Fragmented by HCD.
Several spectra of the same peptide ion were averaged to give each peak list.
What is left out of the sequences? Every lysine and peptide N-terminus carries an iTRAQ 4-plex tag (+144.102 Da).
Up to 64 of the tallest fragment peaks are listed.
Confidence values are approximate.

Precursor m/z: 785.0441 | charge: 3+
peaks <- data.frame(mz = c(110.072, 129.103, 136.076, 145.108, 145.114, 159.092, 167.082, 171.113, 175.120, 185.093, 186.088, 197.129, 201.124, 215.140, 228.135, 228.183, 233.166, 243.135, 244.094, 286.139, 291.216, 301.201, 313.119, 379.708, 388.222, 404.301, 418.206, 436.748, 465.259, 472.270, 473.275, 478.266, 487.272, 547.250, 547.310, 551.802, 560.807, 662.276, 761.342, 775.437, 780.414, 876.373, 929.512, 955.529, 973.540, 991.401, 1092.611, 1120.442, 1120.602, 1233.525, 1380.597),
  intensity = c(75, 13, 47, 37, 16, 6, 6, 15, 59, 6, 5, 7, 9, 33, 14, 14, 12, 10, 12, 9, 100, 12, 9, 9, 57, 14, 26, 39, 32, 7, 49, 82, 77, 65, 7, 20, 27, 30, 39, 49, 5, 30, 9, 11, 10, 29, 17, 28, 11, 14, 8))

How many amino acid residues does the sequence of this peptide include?
Peptide length = 18 residues.

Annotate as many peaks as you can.
y1 at 175.120, y3 at 418.206, y4 at 547.250, y5 at 662.276, y6 at 761.342, y7 at 876.373, y8 at 991.401, y9 at 1120.442, y10 at 1233.525, y11 at 1380.597, b5 at 775.437, b5(2+) at 388.222, b6(2+) at 436.748, b7 at 973.540, b7(2+) at 487.272, b8 at 1120.602, b8(2+) at 560.807, b5-NH3(2+) at 379.708, b7-H2O at 955.529, b7-H2O(2+) at 478.266, b8-H2O(2+) at 551.802, a8 at 1092.611, int. LE-CO at 215.140, int. LE at 243.135, int. EN at 244.094, whole tag at 145.108

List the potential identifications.
VNRFNPTFLEDDVDENER 0.99

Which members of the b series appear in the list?
b5, b6, b7 and b8.